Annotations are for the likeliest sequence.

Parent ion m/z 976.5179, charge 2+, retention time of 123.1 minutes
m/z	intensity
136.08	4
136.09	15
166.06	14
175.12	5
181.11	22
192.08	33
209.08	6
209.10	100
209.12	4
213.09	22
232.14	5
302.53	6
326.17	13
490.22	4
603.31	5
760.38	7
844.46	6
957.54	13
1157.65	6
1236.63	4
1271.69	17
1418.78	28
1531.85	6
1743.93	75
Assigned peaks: 209.10 is b2 | 1743.93 is y15 | 1418.78 is y12 | 181.11 is a2 | 213.09 is PD internal | 1271.69 is y11 | 326.17 is PDI internal | 957.54 is y8 | 1157.65 is y10 | 1531.85 is y13 | 844.46 is y7 | 603.31 is y5 | 232.14 is y2 | 175.12 is y1 | 490.22 is y4 | 1236.63 is b11
Best candidate: AHPDIFNSLLQILEEGR (prob. 99%)
Modified residues: none | Molecular formula: C87H138N24O27 | Calculated mass: 1951.0163 Da | Explained intensity: 79% | Bonds covered: 12 of 16 | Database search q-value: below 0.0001 | Observed mass: 1951.021 Da | Residues the ladder does not order: A1-H2, P3-D4, S8-L9

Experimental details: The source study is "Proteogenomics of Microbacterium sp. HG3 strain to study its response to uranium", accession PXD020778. Sample: Microbacterium sp. Sample details: strain: HG3. Digestion: trypsin. Spectrometer: Q Exactive HF.